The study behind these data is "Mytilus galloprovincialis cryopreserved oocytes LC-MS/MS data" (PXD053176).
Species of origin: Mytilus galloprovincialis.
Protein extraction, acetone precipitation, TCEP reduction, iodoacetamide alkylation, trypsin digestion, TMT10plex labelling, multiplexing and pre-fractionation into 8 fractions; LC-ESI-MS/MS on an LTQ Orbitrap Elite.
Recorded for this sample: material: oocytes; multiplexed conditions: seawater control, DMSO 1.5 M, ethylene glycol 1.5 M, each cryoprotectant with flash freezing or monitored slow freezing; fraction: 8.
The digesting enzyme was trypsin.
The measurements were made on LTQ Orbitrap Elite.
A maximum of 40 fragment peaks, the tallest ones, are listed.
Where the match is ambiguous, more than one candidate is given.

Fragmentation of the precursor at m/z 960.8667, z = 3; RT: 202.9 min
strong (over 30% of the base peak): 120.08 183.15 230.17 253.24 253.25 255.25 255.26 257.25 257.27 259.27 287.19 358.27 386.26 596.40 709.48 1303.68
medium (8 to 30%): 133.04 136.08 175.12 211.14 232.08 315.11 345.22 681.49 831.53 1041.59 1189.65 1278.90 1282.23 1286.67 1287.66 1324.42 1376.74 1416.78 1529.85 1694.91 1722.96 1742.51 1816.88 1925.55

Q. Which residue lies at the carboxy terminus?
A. Arginine (R).

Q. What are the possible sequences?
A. [TMT6plex]-GVPIIC[Carbamidomethyl]ATFYLINWGDK[TMT6plex]EGLR (prob. 0.99)

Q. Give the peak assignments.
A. {"175.12": "y1", "345.22": "y3", "831.53": "y5", "1189.65": "y8", "1303.68": "y9", "1416.78": "y10", "1529.85": "y11", "287.19": "b1", "386.26": "b2", "596.40": "b4", "709.48": "b5", "1041.59": "b8", "1286.67": "y9-17", "358.27": "a2", "681.49": "a5", "183.15": "internal PI-28", "211.14": "internal PI", "232.08": "internal C[Carbamidomethyl]A", "120.08": "imm F", "133.04": "imm C(cam)", "136.08": "imm Y", "230.17": "cleaved tag"}

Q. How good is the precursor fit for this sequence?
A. Against the calculated m/z of 960.8664, the error is +0.3 ppm.

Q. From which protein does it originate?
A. Cytochrome b-c1 complex subunit 8 (MGAL_10B082329, A0A8B6EZJ9), residues 50 to 70.

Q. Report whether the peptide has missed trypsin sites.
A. Missed cleavages: 1; C-terminal to K17.